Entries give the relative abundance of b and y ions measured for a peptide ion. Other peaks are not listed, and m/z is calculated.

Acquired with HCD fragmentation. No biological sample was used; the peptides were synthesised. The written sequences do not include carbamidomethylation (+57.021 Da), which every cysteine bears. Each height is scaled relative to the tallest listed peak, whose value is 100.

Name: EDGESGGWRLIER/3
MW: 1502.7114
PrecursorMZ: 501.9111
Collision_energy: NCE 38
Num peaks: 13
175.1190 37 y1
302.0983 3 b3
304.1616 9 y2
343.7190 5 y5 2+
417.2456 8 y3
436.7587 5 y6 2+
465.2694 14 y7 2+
493.7802 46 y8 2+
530.3297 17 y4
537.2961 100 y9 2+
601.8174 9 y10 2+
630.3282 39 y11 2+
687.8417 10 y12 2+

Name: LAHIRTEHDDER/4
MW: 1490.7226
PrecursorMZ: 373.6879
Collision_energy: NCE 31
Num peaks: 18
175.1190 29 y1
185.1284 4 b2
304.1616 41 y2
322.1874 5 b3
336.1408 14 y5 2+
353.1601 2 y8 3+
390.8548 7 y9 3+
419.1885 25 y3
436.5411 100 y10 3+
451.1859 2 y7 2+
460.2201 48 y11 3+
529.2365 20 y8 2+
534.2155 34 y4
585.7785 93 y9 2+
654.3080 9 y10 2+
671.2744 10 y5
800.3170 1 y6
901.3646 4 y7

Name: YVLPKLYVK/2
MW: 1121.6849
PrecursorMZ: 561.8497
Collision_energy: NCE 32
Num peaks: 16
147.1128 11 y1
246.1812 2 y2
263.1390 74 b2
374.2418 20 y6 2+
376.2231 6 b3
409.2445 9 y3
430.7838 18 y7 2+
480.3181 3 y8 2+
522.3286 12 y4
601.3708 19 b5
650.4236 7 y5
714.4549 16 b6
747.4763 100 y6
860.5604 47 y7
877.5182 5 b7
959.6288 7 y8

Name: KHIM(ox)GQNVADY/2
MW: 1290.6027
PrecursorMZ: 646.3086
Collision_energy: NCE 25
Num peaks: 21
182.0812 31 y1
266.1612 6 b2
297.1081 50 y2
368.1452 19 y3
379.2452 10 b3
413.2054 25 b7 2+
462.7396 55 b8 2+
467.2137 2 y4
498.2582 43 b9 2+
526.2806 10 b4
555.7717 100 b10 2+
581.2566 3 y5
583.3021 2 b5
711.3607 9 b6
766.3366 3 y7
825.4036 12 b7
913.3720 3 y8
924.4720 28 b8
995.5091 26 b9
1026.4561 1 y9
1110.5360 8 b10

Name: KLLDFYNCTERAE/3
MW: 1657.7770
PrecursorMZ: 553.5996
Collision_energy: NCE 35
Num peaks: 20
148.0604 17 y1
219.0975 8 y2
242.1863 9 b2
303.1481 2 y5 2+
355.2704 21 b3
375.1987 37 y3
383.1634 9 y6 2+
440.1849 1 y7 2+
470.2973 31 b4
504.2412 100 y4
527.7549 1 b8 2+
605.2889 99 y5
617.3657 77 b5
720.8506 1 b11 2+
765.3196 56 y6
780.4291 29 b6
879.3625 31 y7
894.4720 11 b7
1042.4258 2 y8
1054.5027 1 b8

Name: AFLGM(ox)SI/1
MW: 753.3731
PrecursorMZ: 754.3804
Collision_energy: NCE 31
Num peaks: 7
219.1128 100 b2
219.1339 42 y2
332.1969 30 b3
366.1693 69 y3
389.2183 62 b4
423.1908 62 y4
536.2748 70 y5

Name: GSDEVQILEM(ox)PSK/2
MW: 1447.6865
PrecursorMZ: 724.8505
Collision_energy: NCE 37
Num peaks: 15
145.0608 6 b2
147.1128 11 y1
234.1448 20 y2
260.0877 30 b3
331.1976 100 y3
389.1303 30 b4
478.2330 29 y4
488.1987 8 b5
607.2756 20 y5
616.2573 2 b6
720.3597 29 y6
729.3414 2 b7
833.4437 21 y7
961.5023 11 y8
1060.5707 4 y9

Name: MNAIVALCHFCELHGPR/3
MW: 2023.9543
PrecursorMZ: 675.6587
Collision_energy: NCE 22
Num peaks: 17
175.1190 1 y1
246.0907 28 b2
317.1278 37 b3
329.1932 3 y3
430.2119 15 b4
466.2521 2 y4
529.2803 5 b5
576.7720 2 y9 2+
600.3174 1 b6
656.7874 9 y10 2+
713.3293 12 y11 2+
748.8479 44 y12 2+
798.3821 100 y13 2+
854.9241 43 y14 2+
868.4094 1 y7
890.4427 49 y15 2+
947.4642 23 y16 2+